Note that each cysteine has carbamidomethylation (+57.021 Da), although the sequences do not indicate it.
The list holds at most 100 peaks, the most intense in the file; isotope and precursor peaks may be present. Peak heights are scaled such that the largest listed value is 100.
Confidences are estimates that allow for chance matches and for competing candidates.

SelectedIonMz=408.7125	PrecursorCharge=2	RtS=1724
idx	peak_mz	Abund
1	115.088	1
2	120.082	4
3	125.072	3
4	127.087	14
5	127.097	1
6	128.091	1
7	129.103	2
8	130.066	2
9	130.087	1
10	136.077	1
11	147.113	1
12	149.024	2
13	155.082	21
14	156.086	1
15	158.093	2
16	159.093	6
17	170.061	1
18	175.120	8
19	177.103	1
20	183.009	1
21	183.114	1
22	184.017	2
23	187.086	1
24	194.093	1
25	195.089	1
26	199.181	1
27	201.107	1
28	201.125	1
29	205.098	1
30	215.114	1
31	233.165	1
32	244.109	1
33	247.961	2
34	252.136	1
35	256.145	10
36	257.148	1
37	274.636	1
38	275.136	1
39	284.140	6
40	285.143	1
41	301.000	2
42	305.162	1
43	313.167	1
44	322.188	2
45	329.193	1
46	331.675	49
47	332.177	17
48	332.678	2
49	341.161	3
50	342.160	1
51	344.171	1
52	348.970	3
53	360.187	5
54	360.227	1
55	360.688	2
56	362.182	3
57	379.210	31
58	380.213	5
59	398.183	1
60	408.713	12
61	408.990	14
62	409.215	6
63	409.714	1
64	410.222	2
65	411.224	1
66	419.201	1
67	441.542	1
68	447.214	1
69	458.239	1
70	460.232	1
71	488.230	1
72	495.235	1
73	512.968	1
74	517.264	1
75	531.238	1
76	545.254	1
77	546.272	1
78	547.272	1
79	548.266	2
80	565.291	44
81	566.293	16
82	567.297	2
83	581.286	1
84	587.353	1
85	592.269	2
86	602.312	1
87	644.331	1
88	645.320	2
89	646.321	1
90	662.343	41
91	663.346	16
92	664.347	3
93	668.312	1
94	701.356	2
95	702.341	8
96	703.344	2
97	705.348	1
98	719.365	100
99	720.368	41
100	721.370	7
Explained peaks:
y1 +R 175.12
y2 +F 322.19
y3 +G 379.21
y4 +W 565.29
y5 +P 662.34
y5++ 331.68
y6 +G 719.37
y6++ 360.19
b2 +PG 155.08
b3 +P 252.14
b5 +WG 495.24
y1-NH3 158.09
y2-NH3 305.16
y3-NH3 362.18
y4-NH3 548.27
y4-NH3++ 274.64
y5-NH3 645.32
y6-NH3 702.34
a2 127.09
prec++ 408.71
internal GF-CO 177.10
internal GF 205.10
internal WG 244.11
internal PW-CO 256.15
internal PW 284.14
internal GPW 341.16
internal GPWG 398.18
internal PWGF 488.23
imm. F 120.08
imm. W 159.09
a2 isotope 128.09
b2 isotope 156.09
internal PW-CO isotope 257.15
y4-NH3++ isotope 275.14
internal PW isotope 285.14
y5++ isotope 332.18
y5++ 2nd isotope 332.68
y6++ isotope 360.69
y3 isotope 380.21
prec++ isotope 409.22
prec++ 2nd isotope 409.71
y4 isotope 566.29
y4 2nd isotope 567.30
y5-NH3 isotope 646.32
y5 isotope 663.35
y5 2nd isotope 664.35
y6-NH3 isotope 703.34
y6 isotope 720.37
y6 2nd isotope 721.37
Peptide call: PGPWGFR
Assignment confidence: 99%
Alternatives: none
Modified residues: none
Chemical formula: C40H53N11O8
Calculated mass: 815.4079 Da
Mass error: +3.2 ppm
Observed mass: 815.410 Da

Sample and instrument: Sample source (organism): Homo sapiens. The peptide ions were fragmented by HCD.